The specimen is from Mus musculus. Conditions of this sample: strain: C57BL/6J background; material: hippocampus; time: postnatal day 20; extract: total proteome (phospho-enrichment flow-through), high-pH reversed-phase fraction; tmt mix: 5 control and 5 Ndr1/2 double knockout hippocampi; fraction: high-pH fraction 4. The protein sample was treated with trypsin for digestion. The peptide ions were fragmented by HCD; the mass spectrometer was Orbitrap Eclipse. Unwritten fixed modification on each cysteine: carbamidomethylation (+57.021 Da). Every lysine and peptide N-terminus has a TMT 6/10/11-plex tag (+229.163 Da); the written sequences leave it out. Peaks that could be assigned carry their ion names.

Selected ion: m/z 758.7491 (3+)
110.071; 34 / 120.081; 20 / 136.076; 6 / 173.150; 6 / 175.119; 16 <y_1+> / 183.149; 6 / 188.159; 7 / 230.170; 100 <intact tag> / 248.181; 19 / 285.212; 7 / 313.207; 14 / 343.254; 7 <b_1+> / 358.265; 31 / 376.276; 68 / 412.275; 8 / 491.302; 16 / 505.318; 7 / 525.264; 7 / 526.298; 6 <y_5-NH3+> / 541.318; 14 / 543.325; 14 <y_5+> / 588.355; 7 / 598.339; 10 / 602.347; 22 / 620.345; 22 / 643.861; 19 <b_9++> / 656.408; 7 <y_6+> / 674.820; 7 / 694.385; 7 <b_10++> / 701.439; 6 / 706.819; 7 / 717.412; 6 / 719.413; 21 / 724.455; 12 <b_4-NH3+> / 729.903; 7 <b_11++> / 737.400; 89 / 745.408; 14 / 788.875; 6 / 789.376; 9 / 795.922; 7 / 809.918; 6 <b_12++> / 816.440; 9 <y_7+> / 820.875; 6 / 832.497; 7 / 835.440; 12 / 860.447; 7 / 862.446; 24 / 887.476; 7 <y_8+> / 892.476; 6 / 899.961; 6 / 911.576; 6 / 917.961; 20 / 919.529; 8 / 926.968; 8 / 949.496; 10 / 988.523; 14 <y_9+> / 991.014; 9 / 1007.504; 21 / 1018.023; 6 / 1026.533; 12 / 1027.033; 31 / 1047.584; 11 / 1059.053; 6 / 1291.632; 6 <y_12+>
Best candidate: ILREIESTDTACIGPTLR - strong, 90%
Modified residues: only the fixed ones
Elemental formula: C94[13C]4H169N26[15N]O32S
Calculated monoisotopic mass: 2273.2252 Da
Precursor error: +0.1 ppm
Matched intensity: 25%
Protein: Exocyst complex component 6B (Exoc6b, A6H5Z3)
Position in protein: 20-37
Protein's organism: Mus musculus
Observed mass: 2273.225 Da
Probably co-isolated: M[Oxidation]VEGFFDRGASIVEDK (3+, m/z 758.73): y_1+ 376.276, y_2+ 491.302, y_3+ 620.345, y_4+ 719.413, y_5+ 832.497, y_6+ 919.529, y_8+ 1047.584